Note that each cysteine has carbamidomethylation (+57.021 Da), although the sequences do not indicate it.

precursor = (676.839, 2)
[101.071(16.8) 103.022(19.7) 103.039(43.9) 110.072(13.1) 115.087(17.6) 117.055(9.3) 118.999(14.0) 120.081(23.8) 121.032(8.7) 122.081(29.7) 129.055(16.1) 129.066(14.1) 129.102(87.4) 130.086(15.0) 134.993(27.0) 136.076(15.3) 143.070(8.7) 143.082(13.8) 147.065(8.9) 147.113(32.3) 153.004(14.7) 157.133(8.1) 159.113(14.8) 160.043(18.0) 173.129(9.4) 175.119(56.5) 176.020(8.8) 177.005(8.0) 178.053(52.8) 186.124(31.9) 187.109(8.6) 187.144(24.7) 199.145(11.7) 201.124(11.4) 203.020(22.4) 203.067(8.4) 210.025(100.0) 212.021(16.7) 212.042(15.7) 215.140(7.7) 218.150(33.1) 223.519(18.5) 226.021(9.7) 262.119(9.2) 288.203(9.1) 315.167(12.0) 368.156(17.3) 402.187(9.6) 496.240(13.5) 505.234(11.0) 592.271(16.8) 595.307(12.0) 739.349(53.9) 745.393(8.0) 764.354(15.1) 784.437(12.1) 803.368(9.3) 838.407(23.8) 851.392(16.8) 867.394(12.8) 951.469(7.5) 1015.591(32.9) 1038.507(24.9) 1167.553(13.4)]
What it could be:
1) GKESLQDVYDAK (99%)
PTMs: none
Formula: C58H93N15O22
Share of listed intensity explained: 25%
Protein: tRNA threonylcarbamoyladenosine dehydratase 2 (TCD2, P36101)
Location: 417-428
Measured neutral mass: 1351.663 Da
Residues the ladder does not order: G1-K2, L5-D7, Y9-D10
Assignments: 147.113 [y1], 218.150 [y2], 496.240 [y4], 595.307 [y5], 951.469 [y8], 1038.507 [y9], 1167.553 [y10], 186.124 [b2], 315.167 [b3], 129.102 [y1-H2O], 130.086 [y1-NH3], 201.124 [y2-NH3], 101.071 [imm Q], 136.076 [imm Y]

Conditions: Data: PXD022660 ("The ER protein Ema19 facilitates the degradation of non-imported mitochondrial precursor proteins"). Species listed for the study: Chlamydomonas reinhardtii and Saccharomyces cerevisiae. Experimental condition: material: cell lysate; medium: full medium with 2% glucose; extract: GFP-Trap co-immunoprecipitation, on-bead tryptic digest. Protein digestion was performed with trypsin. Data acquired on Q Exactive HF. Fragment peaks have been charge-reduced to 1+ wherever their charge could be determined.